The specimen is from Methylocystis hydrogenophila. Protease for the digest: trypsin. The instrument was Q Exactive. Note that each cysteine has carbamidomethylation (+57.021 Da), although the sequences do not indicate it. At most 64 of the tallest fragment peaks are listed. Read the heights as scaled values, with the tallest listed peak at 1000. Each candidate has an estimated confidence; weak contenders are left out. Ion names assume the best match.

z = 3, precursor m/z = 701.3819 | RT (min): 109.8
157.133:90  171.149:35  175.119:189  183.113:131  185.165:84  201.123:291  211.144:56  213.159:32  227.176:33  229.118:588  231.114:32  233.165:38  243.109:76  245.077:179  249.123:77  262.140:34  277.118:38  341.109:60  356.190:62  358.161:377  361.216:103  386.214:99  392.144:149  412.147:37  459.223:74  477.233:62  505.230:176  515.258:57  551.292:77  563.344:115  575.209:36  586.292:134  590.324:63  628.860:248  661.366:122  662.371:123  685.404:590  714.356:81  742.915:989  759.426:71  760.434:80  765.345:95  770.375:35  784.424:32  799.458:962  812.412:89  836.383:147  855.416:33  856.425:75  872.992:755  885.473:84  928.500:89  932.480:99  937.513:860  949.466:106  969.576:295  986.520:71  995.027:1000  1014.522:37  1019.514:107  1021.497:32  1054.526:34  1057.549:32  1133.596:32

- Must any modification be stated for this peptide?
  No modification to report.

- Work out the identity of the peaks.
  y1 175.12
y3 361.22
y9 969.58
y10++ 563.34
y11++ 628.86
y12++ 685.40
y13++ 742.92
y14++ 799.46
y15++ 872.99
y16++ 937.51
y17++ 995.03
b2 229.12
b3 358.16
b4 505.23
y16-H2O++ 928.50
y17-NH3++ 986.52
a2 201.12
a4 477.23
internal LV-CO 185.17
internal PI 211.14
internal LV 213.16
internal DE 245.08
internal EF-CO 249.12
internal EF 277.12
internal DEF 392.14

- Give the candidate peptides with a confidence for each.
  #1 IDEFIDLMRPIGLVEVSR, secure, 99%

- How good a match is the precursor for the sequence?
  Compared with the calculated m/z (701.3820), the error amounts to -0.1 ppm.

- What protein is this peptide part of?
  Acetolactate synthase small subunit (ilvH, A0A9W6GQV3, Methylocystis echinoides), residues 153 to 170; it is shared, with other genes numbering 1.

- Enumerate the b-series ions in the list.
  b2, b3 and b4.

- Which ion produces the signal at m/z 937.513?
  The identity of the m/z 937.513 peak is y16++: the last 16 residues (EFIDLMRPIGLVEVSR), charge 2+.